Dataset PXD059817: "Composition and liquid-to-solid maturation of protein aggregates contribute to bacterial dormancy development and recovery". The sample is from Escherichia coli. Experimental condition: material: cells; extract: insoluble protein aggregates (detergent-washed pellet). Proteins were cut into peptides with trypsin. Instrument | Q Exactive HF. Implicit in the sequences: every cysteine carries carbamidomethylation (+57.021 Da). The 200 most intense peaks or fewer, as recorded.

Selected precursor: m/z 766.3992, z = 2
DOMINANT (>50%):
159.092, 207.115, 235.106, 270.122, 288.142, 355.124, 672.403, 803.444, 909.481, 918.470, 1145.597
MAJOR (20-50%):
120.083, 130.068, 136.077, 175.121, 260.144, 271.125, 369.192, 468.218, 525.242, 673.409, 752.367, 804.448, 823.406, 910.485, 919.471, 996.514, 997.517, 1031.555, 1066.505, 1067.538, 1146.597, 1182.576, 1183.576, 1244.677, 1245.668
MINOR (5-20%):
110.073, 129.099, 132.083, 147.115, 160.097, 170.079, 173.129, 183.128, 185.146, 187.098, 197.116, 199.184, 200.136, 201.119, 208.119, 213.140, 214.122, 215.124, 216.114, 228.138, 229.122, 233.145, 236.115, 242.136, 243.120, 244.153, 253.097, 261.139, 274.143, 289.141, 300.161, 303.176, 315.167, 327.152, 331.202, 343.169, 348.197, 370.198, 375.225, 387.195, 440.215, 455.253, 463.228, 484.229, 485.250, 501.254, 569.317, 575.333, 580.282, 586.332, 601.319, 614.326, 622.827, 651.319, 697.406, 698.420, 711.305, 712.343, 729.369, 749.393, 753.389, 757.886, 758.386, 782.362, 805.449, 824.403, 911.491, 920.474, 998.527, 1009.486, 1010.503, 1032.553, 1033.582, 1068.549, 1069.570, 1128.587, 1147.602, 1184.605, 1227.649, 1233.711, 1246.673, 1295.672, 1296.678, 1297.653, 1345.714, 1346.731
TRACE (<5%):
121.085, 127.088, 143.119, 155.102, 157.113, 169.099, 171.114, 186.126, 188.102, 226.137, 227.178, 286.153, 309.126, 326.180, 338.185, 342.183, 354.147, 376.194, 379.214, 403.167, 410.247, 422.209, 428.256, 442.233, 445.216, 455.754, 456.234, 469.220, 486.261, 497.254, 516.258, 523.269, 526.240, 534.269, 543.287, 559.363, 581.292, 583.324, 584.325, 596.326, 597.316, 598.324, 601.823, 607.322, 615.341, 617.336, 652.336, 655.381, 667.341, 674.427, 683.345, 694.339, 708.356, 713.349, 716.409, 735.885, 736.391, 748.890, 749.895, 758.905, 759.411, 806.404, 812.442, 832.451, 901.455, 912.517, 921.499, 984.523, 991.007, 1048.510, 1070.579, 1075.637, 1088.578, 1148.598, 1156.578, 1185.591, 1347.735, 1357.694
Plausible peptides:
1. WTVNLDMPSLSLR, near certain
Theoretical neutral mass: 1530.7864 Da | Mass error: -1.7 ppm | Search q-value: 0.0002 | Order not shown by the fragments: P8-L12
Fragment assignments:
m/z 175.121: y1
m/z 672.403: y6
m/z 803.444: y7
m/z 918.470: y8
m/z 1031.555: y9
m/z 1145.597: y10
m/z 1244.677: y11
m/z 622.827: y11 2+
m/z 1345.714: y12
m/z 387.195: b3
m/z 501.254: b4
m/z 614.326: b5
m/z 729.369: b6
m/z 1357.694: b12
m/z 655.381: y6-NH3
m/z 901.455: y8-NH3
m/z 1128.587: y10-NH3
m/z 1227.649: y11-NH3
m/z 270.122: b2-H2O
m/z 369.192: b3-H2O
m/z 484.229: b4-NH3
m/z 596.326: b5-H2O
m/z 712.343: b6-NH3
m/z 260.144: a2
m/z 586.332: a5
m/z 757.886: parent-NH3 2+
m/z 315.167: int TVN
m/z 442.233: int VNLD
m/z 159.092: W immonium
m/z 160.097: W immonium isotope
m/z 271.125: b2-H2O isotope
m/z 370.198: b3-H2O isotope
m/z 673.409: y6 isotope
m/z 713.349: b6-NH3 isotope
m/z 758.386: parent-NH3 2+ isotope
m/z 804.448: y7 isotope
m/z 805.449: y7 2nd isotope
m/z 919.471: y8 isotope
m/z 920.474: y8 2nd isotope
m/z 1032.553: y9 isotope
m/z 1146.597: y10 isotope
m/z 1147.602: y10 2nd isotope
m/z 1148.598: y10 3rd isotope